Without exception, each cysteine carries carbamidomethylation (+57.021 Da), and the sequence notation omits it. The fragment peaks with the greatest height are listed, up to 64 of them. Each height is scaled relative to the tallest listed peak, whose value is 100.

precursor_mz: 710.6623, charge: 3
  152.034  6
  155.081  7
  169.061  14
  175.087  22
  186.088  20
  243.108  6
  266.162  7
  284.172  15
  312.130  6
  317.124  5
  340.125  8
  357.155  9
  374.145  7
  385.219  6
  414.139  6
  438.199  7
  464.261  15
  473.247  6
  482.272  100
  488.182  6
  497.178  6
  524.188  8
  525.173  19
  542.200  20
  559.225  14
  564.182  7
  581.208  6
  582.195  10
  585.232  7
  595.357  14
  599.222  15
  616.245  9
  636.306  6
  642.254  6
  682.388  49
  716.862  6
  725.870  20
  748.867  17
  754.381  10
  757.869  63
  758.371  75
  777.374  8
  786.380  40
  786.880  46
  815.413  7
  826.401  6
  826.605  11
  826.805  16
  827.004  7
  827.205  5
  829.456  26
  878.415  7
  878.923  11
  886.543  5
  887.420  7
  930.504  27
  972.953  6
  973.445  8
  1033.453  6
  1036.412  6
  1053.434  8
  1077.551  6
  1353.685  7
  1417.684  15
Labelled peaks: y_2 +HK at 284.17, y_3 +T at 385.22, y_4 +P at 482.27, y_5 +I at 595.36, y_6 +S at 682.39, y_7 +F at 829.46, y_8 +T at 930.50, y_9 +M[Oxidation] at 1077.55, y_13 at 1417.68, y_14++ +P at 757.87, y_15++ +G at 786.38, y_16++ +W[Oxidation] at 887.42, y_18++ +GN at 972.95, b_2 +GQ at 186.09, b_3 +G at 243.11, b_4 +N at 357.16, b_5 +W[Oxidation] at 559.23, b_6 +G at 616.25, b_11 at 1053.43, y_2-H2O at 266.16, y_4-H2O at 464.26, y_13-CH4SO at 1353.69, y_14-CH4SO++ at 725.87, y_14-H2O++ at 748.87, y_15-CH4SO++ at 754.38, y_15-H2O++ at 777.37, y_16-H2O++ at 878.42, b_2-NH3 at 169.06, b_4-NH3 at 340.13, b_5-NH3 at 542.20, b_6-NH3 at 599.22, b_11-NH3 at 1036.41, internal GP at 155.08, internal NW[Oxidation] at 317.12, internal GNW[Oxidation] at 374.15, internal PPGGE at 438.20, internal PGGEM[Oxidation] at 488.18, internal PPGGEM[Oxidation] at 585.23, y_14++ isotope at 758.37, y_15++ isotope at 786.88, y_16-H2O++ isotope at 878.92
Peptide: GQGNW[Oxidation]GPPGGEM[Oxidation]TFSIPTHK, 90%
Error: +0.7 ppm
Cleavages seen: 14 of 19
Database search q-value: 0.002
From protein: Far upstream element-binding protein 2 (KHSRP, Q92945)
Location: 416-435
Species: Homo sapiens
Observed mass: 2128.965 Da
Order not fixed by the main ion series: G1-Q2, P8-E11, H19-K20

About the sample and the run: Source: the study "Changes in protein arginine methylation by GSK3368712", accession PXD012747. The specimen is from Homo sapiens. Peptides were produced with trypsin as the protease. Fragmented by HCD.